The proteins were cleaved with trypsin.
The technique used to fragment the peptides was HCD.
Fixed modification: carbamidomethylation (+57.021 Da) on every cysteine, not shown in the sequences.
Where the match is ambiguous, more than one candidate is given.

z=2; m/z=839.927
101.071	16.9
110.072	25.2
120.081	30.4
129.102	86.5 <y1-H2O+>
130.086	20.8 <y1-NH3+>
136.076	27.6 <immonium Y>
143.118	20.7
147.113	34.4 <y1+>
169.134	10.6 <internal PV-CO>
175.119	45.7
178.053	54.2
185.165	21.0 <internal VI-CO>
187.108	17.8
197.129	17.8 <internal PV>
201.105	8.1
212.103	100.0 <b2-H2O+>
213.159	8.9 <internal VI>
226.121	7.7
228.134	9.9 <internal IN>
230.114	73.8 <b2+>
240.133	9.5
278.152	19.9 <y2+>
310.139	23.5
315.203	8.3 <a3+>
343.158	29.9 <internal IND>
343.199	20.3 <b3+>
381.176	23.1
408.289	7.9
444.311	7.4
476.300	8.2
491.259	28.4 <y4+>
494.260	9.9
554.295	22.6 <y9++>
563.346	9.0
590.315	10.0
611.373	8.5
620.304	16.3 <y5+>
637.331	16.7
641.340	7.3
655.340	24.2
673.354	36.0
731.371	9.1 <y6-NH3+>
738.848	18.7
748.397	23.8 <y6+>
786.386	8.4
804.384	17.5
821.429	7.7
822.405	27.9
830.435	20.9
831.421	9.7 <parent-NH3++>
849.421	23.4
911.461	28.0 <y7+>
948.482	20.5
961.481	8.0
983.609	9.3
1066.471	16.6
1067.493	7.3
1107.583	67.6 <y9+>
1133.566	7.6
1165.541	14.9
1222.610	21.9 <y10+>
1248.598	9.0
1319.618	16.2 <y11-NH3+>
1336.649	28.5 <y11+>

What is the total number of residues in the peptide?
The peptide has 14 residues.

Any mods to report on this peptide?
Yes, the following: carbamylation on the N-terminus.

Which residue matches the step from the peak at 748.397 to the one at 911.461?
Delta = 163.064; match: tyrosine (Y) (residue mass 163.063).

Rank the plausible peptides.
[Carbamyl]-SVINDPVYKENVMK
How sure: confident
Lower-ranked matches: n/a